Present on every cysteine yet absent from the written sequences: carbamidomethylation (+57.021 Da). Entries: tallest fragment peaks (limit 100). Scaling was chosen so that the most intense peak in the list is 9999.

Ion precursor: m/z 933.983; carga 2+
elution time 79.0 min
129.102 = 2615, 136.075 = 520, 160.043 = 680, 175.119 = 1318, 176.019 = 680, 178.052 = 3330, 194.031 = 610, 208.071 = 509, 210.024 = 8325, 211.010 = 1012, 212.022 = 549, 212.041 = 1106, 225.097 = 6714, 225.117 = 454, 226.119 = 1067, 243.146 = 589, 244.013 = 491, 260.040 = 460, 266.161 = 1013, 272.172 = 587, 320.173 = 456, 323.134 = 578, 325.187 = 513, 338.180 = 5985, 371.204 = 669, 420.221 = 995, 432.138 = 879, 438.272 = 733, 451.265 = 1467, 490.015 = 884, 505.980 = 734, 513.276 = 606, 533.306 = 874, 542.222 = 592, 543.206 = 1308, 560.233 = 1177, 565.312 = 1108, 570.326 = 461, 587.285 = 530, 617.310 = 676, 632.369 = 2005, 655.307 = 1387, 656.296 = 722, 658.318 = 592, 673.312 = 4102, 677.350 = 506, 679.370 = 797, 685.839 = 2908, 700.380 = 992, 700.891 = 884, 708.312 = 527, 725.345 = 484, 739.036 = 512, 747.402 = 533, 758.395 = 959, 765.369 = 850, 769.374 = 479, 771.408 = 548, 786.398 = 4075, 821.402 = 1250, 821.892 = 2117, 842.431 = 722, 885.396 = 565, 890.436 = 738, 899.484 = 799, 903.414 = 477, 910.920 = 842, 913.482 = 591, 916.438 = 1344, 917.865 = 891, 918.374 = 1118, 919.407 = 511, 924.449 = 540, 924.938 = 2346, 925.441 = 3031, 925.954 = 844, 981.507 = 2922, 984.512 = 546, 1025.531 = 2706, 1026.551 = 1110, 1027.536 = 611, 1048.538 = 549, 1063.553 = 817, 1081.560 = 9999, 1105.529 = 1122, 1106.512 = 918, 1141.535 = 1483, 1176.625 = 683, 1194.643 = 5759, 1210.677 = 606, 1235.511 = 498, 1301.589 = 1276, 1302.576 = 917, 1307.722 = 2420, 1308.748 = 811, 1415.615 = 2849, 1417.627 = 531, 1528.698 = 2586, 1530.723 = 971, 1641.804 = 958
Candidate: DSDNKILPAAALASEHSK
P(correct): 99%
Elemental formula: C79H131N23O29; Intensity explained: 32%; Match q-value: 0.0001; Protein: E3 ubiquitin-protein ligase RBBP6 (RBBP6, Q7Z6E9); Location: 431-448; Organism: Homo sapiens; Measured neutral mass: 1865.951 Da; Order not shown by the fragments: D1-N4, S14-E15, H16-K18
Peak identities: 129.102 y1-H2O | 371.204 y3 | 432.138 b4 | 513.276 b10++ | 542.222 b5-H2O | 543.206 b5-NH3 | 560.233 b5 | 587.285 y5 | 655.307 b6-H2O | 656.296 b6-NH3 | 658.318 y6 | 673.312 b6 | 769.374 b7-NH3 | 771.408 y7 | 786.398 b7 | 842.431 y8 | 913.482 y9 | 984.512 y10 | 1025.531 b10 | 1063.553 y11-H2O | 1081.560 y11 | 1176.625 y12-H2O | 1194.643 y12 | 1307.722 y13
Likely also present: SHLLNCCPHDVLSGTR [z=2] - 175.119 y1 | 225.097 b2 | 338.180 b3 | 420.221 y4 | 451.265 b4 | 533.306 y5 | 565.312 b5 | 632.369 y6 | 725.345 b6 | 747.402 y7 | 981.507 y9 | 1415.615 y12 | 1528.698 y13

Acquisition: Organisms in this study: Homo sapiens and Mus musculus. Protease for the digest: trypsin. Tandem mass spectra were obtained on Q Exactive.